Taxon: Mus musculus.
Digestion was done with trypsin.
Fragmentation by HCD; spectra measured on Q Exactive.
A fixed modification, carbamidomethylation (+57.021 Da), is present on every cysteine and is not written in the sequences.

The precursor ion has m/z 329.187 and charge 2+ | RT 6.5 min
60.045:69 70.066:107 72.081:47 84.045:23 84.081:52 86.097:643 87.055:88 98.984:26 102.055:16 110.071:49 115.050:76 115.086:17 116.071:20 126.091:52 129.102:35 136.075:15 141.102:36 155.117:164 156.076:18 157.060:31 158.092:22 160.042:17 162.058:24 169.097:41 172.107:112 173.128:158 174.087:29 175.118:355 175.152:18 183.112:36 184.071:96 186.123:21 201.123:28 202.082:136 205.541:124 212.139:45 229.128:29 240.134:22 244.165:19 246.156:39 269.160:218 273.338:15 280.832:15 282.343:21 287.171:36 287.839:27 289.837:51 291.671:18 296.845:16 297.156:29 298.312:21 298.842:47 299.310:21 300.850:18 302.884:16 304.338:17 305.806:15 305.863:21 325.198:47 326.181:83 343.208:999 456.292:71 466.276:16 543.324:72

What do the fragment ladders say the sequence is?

The precursor m/z of 329.187 at charge 2+ translates to a neutral mass of 656.359 Da.

Here is the y series, read from the C-terminus and starting from water plus a proton (19.018):
y1 175.118: +156.100 = R
y2 246.156: +71.038 = A
y3 343.208: +97.052 = P
y4 456.292: +113.084 = L/I
y5 543.324: +87.032 = S
End of the y ladder to MH+: 114.04 = possibly N, or G + G

Take a proton (1.007) as the start and read the b series from the N-terminus:
b 115.050: +114.043 = possibly N, or G + G
b 202.082: +87.032 = S

The steps fix [114.043 Da]SLPAR, where a mass stands for residues that they leave open. I and L are not distinguished.

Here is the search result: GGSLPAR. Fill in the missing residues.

- GG: calculated 114.043, observed 114.043
Its calculated mass is 656.361 Da, and the precursor gives 656.359.

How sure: 0.99
Fragment ions:
343.208,y(3)
86.097,imm. L/I
175.118,y(1)
173.128,int. SL-CO
202.082,b(3)
70.066,imm. P
184.071,b(3)-H2O
87.055,a(2)
326.181,y(3)-NH3
115.050,b(2)
543.324,y(5)
456.292,y(4)
60.045,imm. S
325.198,y(3)-H2O
169.097,int. PA
246.156,y(2)
141.102,int. PA-CO
183.112,int. SL-H2O
229.128,y(2)-NH3
174.087,a(3)
297.156,b(4)-H2O
201.123,int. SL
158.092,y(1)-NH3
291.671,y(6)-H2O²⁺